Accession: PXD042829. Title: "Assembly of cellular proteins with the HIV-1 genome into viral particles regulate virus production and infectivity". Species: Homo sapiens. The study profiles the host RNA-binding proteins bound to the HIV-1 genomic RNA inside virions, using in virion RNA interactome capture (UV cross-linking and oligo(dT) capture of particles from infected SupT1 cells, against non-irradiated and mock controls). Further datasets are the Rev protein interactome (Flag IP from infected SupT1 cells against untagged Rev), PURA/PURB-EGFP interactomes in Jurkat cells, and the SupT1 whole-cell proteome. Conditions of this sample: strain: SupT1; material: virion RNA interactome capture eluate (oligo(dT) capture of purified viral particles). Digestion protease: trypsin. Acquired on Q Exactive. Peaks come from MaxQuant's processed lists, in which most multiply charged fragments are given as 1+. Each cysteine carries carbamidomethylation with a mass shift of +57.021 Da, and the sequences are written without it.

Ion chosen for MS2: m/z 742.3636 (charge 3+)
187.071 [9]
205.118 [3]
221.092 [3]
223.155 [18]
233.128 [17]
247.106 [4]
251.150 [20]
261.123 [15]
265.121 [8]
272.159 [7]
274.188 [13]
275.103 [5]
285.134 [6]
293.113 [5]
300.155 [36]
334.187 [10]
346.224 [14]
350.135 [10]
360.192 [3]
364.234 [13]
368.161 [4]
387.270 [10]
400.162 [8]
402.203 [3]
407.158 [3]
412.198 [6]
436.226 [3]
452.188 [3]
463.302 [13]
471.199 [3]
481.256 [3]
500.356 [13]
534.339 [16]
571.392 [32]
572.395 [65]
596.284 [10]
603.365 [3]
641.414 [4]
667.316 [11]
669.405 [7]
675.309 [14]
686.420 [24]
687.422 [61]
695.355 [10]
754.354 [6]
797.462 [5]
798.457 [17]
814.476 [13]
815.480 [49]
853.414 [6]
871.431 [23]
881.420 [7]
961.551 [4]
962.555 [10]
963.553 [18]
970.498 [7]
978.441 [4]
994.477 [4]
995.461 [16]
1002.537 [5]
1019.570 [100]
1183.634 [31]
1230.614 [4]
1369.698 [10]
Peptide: HIIVACEGN(deam)PYVPVHFDASV
P(correct): 30%
Alternatives: HIIVACEGNPYVPVHFDASV as its M+1 isotope (prob. 5%)
Deamidation and a 13C precursor both add about 1 Da.
Precursor neutral mass: 2224.069 Da
Interpreted peaks, taking the likeliest candidate: 205.118 (y2), 223.155 (a2), 251.150 (b2), 346.224 (b3-H2O), 364.234 (b3), 463.302 (b4), 534.339 (b5), 675.309 (y6), 853.414 (y8-H2O), 871.431 (y8), 970.498 (y9), 978.441 (b9-NH3), 995.461 (b9), 1230.614 (y11)